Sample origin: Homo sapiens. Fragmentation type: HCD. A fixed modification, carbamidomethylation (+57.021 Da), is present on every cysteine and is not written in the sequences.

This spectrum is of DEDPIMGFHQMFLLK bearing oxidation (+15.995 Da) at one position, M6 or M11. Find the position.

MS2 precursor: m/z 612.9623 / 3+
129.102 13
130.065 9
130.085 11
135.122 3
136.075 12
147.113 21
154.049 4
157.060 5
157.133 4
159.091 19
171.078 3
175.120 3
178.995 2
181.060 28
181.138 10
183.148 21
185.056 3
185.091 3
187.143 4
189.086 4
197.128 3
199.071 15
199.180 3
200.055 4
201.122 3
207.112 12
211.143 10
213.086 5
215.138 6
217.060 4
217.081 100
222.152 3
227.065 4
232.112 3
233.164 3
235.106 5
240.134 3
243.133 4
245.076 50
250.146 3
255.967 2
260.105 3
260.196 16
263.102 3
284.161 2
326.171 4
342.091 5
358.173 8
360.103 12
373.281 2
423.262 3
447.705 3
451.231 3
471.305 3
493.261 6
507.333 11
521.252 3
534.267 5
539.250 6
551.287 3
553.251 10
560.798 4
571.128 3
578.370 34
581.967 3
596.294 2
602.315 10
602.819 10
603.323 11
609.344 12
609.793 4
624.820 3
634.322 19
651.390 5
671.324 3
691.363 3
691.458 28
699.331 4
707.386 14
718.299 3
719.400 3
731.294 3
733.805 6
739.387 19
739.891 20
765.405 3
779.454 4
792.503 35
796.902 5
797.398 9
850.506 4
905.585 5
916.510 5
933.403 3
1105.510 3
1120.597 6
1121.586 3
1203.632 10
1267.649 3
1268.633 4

Modified at M6: DEDPIM(ox)GFHQMFLLK. A fit to y5 at 651.390, y7 at 916.510 and y9 at 1120.597 is obtained with M6 and not with M11.

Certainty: high, 99%
Peak labels:
129.102 y1-H2O
130.085 y1-NH3
147.113 y1
187.143 y3 2+
217.081 a2
227.065 b2-H2O
245.076 b2
260.196 y2
326.171 internal DPI
342.091 b3-H2O
360.103 b3
373.281 y3
493.261 y12 3+
560.798 y9 2+
634.322 y10 2+
651.390 y5
699.331 internal PIM(ox)GFH
707.386 y12-CH4SO 2+
739.387 y12 2+
739.891 y12 2+ isotope
779.454 y6
796.902 y13 2+
916.510 y7
1120.597 y9
1203.632 y10-CH4SO
1267.649 y10